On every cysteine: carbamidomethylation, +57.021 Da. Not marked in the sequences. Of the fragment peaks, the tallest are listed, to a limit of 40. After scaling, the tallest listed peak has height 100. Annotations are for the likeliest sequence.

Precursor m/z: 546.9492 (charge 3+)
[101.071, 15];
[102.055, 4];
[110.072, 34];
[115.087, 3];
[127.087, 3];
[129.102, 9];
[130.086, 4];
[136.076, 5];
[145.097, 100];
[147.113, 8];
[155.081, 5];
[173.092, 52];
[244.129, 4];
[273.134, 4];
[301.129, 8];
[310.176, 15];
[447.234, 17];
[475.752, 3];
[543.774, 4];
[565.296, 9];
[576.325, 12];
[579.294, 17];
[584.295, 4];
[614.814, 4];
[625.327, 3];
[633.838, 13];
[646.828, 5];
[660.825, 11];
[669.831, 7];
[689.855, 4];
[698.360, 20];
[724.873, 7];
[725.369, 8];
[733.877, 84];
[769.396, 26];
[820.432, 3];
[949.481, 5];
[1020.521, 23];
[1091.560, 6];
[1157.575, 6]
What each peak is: 147.113 = y1+ +K, 310.176 = y2+ +Y, 447.234 = y3+ +H, 584.295 = y4+ +H, 576.325 = y9++, 633.838 = y10++ +D, 698.360 = y11++ +E, 733.877 = y12++ +A, 769.396 = y13++ +A, 173.092 = b2+ +TA, 244.129 = b3+ +A, 129.102 = y1-H2O+, 130.086 = y1-NH3+, 475.752 = y7-NH3++, 625.327 = y10-NH3++, 724.873 = y12-H2O++, 725.369 = y12-NH3++, 155.081 = b2-H2O+, 145.097 = a2+, 273.134 = int HY-CO, 301.129 = int HY, 102.055 = immonium E, 110.072 = immonium H, 136.076 = immonium Y
Best match: TAAEDAIRNLHHYK (99%)
Mass error: -1.0 ppm | Share of listed intensity explained: 78% | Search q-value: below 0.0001 | Observed mass: 1637.826 Da | Order taken from the database: A6-L10

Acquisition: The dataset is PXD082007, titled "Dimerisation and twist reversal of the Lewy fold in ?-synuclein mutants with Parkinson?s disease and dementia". Source organism: Homo sapiens. The sample: material: brain; extract: sarkosyl-insoluble fraction; clinical group: Parkinson's disease; method: label-free LC-MS/MS, Q Exactive Plus. The peptides result from digestion with trypsin. Precursors were fragmented using HCD.